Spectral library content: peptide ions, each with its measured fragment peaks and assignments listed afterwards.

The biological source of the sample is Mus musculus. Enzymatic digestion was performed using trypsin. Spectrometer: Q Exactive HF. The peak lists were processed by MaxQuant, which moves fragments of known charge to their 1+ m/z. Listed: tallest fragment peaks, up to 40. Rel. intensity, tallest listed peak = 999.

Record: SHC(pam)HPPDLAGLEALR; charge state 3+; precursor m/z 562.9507
-----
101.072|109
110.072|349 (Imm-H)
120.081|999
129.103|603
130.087|161
136.076|748
147.113|261
159.092|261
165.103|166
173.129|258
175.119|359 (y1)
185.166|141
197.129|164
201.124|147
213.087|102 (int. PD)
225.099|350 (b2)
230.630|136
249.160|180
272.173|244
283.145|354
288.203|261 (y2)
310.140|261 (int. PPD)
312.113|195 (int. HC(pam))
359.241|106 (y3)
399.146|142 (b3)
479.715|197 (b8²⁺)
488.284|267 (y4)
508.210|98 (a4)
536.206|216 (b4)
553.371|213
624.409|137
658.391|434 (y6)
729.426|271 (y7)
842.513|112 (y8)
845.338|499 (b7)
957.538|81 (y9)
1054.592|105 (y10)
1151.644|569 (y11)
1275.673|221
1373.741|274
-----
How sure: good, 90%

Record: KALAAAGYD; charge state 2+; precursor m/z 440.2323
-----
102.056|47
110.072|83
115.087|39
116.035|35 (y1-H2O)
117.066|121
119.050|41
120.081|245
129.103|876
130.087|154
134.045|301 (y1)
136.076|999 (Imm-Y)
145.061|138
145.097|45
147.113|183
155.118|63
175.119|115
187.144|48
189.087|38
193.098|146
195.113|39
207.113|40
213.124|101
221.093|48
226.119|42
232.093|49
256.166|42 (int. ALA)
261.155|76
288.203|48
297.109|66 (y2)
322.188|35
327.202|37 (int. ALAA)
374.240|52
455.298|55 (b5)
502.335|44
526.335|38 (b6)
579.326|45
583.357|184 (b7)
632.375|38
736.436|44
880.489|59
-----
How sure: firm, 98%

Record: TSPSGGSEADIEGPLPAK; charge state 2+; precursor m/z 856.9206
-----
100.938|37
106.483|34
106.590|36
115.087|45
116.071|76
118.456|36
129.103|221 (y1-H2O)
130.087|58 (y1-NH3)
147.113|237 (y1)
157.097|217 (int. SP-CO)
161.092|219 (a2)
169.097|30 (int. PA)
173.092|36
175.119|30
185.092|365 (int. SP)
189.087|187 (b2)
201.124|33 (y2-NH3)
213.087|53
218.150|57 (y2)
224.103|84 (int. PSG-H2O)
242.114|33 (int. PSG)
305.057|145
307.931|36
315.203|999 (y3)
515.210|57 (int. PSGGSE)
525.341|51 (y5)
582.362|227 (y6)
586.246|38
633.021|33
701.277|35
711.404|69 (y7)
728.590|30
753.876|33 (y16-H2O²⁺)
831.493|252
1010.550|55 (y10)
1216.565|32
1340.668|66 (y14)
1391.695|32
1427.704|71 (y15)
1524.754|323 (y16)
-----
How sure: firm, 99%